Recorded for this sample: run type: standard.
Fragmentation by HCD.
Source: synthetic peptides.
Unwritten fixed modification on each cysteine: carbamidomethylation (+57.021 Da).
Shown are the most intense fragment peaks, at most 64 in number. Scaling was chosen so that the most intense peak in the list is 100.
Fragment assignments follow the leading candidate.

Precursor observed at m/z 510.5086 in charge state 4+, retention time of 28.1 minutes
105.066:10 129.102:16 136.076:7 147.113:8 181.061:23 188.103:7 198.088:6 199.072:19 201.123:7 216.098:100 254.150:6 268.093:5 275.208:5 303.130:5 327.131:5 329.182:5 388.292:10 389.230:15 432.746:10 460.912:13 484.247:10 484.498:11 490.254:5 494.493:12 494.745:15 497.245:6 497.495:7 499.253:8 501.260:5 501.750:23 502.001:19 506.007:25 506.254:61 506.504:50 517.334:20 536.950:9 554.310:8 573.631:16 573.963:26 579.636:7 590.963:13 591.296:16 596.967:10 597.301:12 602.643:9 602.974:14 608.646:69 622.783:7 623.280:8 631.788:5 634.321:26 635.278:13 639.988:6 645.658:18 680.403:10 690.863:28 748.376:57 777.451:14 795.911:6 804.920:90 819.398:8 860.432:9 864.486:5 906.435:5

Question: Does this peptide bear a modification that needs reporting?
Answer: No, none.

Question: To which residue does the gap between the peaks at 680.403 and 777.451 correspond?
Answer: A gap of 97.048 fits proline (P), residue mass 97.053.

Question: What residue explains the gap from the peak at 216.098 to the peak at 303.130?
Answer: The step is 87.032; serine (S) has residue mass 87.032 and matches it.

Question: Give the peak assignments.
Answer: 147.113 is y1 +K; 275.208 is y2 +K; 388.292 is y3 +L; 517.334 is y4 +E; 680.403 is y5 +Y; 777.451 is y6 +P; 389.230 is y6++; 864.486 is y7 +S; 432.746 is y7++; 490.254 is y8++ +D; 554.310 is y9++ +K; 634.321 is y10++ +C; 690.863 is y11++ +L; 460.912 is y11+++; 748.376 is y12++ +D; 499.253 is y12+++; 804.920 is y13++ +L; 536.950 is y13+++; 579.636 is y14+++ +Q; 608.646 is y15+++ +S; 216.098 is b2 +SQ; 303.130 is b3 +S; 631.788 is b11++; 129.102 is y1-H2O; 795.911 is y13-H2O++; 860.432 is y14-NH3++; 198.088 is b2-H2O; 199.072 is b2-NH3; 622.783 is b11-H2O++; 623.280 is b11-NH3++; 188.103 is a2; 506.007 is precursor-H2O++++; 506.254 is precursor-NH3++++; 329.182 is SQL internal; 136.076 is immonium Y; 506.504 is precursor-NH3++++ iso1

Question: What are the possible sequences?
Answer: SQSQLDLCKDSPYELKK (prob. 99%)